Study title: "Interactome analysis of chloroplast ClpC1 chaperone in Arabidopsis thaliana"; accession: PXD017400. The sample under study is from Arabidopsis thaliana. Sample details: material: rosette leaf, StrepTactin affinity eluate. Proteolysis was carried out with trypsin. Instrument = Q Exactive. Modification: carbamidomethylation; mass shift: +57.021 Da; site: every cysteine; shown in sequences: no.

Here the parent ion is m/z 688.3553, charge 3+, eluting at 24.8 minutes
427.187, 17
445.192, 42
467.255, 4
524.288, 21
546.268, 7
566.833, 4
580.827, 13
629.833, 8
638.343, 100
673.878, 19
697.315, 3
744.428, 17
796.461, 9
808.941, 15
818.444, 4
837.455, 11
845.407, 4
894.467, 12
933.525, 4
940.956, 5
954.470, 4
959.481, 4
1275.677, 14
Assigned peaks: 524.288 = b9++ | 580.827 = b10++ | 629.833 = b11-NH3++ | 638.343 = b11++ | 744.428 = b13++ | 796.461 = b7+ | 808.941 = b14++ | 837.455 = b15++ | 894.467 = b16++ | 933.525 = b8+ | 1275.677 = b11+
Potential peptides:
1. IQVRLGEHNIDVLEGNEQ, probability 99%
Mods: none
Chemical formula: C87H143N27O31
Theoretical neutral mass: 2062.0443 Da
Intensity explained: 65%
Source protein: Trypsin (P00761)